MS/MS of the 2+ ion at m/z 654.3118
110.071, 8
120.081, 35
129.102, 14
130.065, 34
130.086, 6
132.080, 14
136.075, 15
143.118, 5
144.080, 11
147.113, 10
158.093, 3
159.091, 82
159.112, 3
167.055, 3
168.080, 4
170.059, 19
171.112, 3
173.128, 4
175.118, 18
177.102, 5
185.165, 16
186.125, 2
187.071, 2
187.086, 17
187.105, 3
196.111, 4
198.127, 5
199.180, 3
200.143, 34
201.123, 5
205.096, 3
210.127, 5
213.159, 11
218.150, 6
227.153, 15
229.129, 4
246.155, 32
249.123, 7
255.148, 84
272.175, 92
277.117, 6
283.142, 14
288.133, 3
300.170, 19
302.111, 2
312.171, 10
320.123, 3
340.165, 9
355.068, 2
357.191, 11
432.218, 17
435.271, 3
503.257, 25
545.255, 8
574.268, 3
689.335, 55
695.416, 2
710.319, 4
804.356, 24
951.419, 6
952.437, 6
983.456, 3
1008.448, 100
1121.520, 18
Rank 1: WLGFDWAGEAR [high]
Mods: none
Theoretical neutral mass: 1306.6095 Da
Intensity explained: 55%
Backbone bonds with an ion: 8 of 10
Observed mass: 1306.609 Da
Order not fixed by the main ion series: W1-L2, G8-E9
Ion assignments:
110.071, 8 (?)
120.081, 35 (imm. F)
129.102, 14 (?)
130.065, 34 (?)
130.086, 6 (?)
132.080, 14 (?)
136.075, 15 (?)
143.118, 5 (int(LG-CO))
144.080, 11 (?)
147.113, 10 (?)
158.093, 3 (y1-NH3)
159.091, 82 (imm. W)
159.112, 3 (?)
167.055, 3 (?)
168.080, 4 (?)
170.059, 19 (?)
171.112, 3 (int(LG))
173.128, 4 (?)
175.118, 18 (y1)
177.102, 5 (int(GF-CO))
185.165, 16 (?)
186.125, 2 (?)
187.071, 2 (int(GE))
187.086, 17 (?)
187.105, 3 (?)
196.111, 4 (?)
198.127, 5 (?)
199.180, 3 (?)
200.143, 34 (?)
201.123, 5 (?)
205.096, 3 (int(GF))
210.127, 5 (?)
213.159, 11 (?)
218.150, 6 (?)
227.153, 15 (?)
229.129, 4 (y2-NH3)
246.155, 32 (y2)
249.123, 7 (?)
255.148, 84 (?)
272.175, 92 (a2)
277.117, 6 (?)
283.142, 14 (?)
288.133, 3 (?)
300.170, 19 (b2)
302.111, 2 (int(DW))
312.171, 10 (?)
320.123, 3 (int(GFD))
340.165, 9 (?)
355.068, 2 (?)
357.191, 11 (b3)
432.218, 17 (y4)
435.271, 3 (?)
503.257, 25 (y5)
545.255, 8 (?)
574.268, 3 (?)
689.335, 55 (y6)
695.416, 2 (?)
710.319, 4 (?)
804.356, 24 (y7)
951.419, 6 (y8)
952.437, 6 (?)
983.456, 3 (?)
1008.448, 100 (y9)
1121.520, 18 (?)

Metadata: The protein sample was treated with trypsin for digestion. The mass spectrometer was Q Exactive. Multiply charged fragments may be listed at their singly charged m/z, since the data were charge-deconvoluted.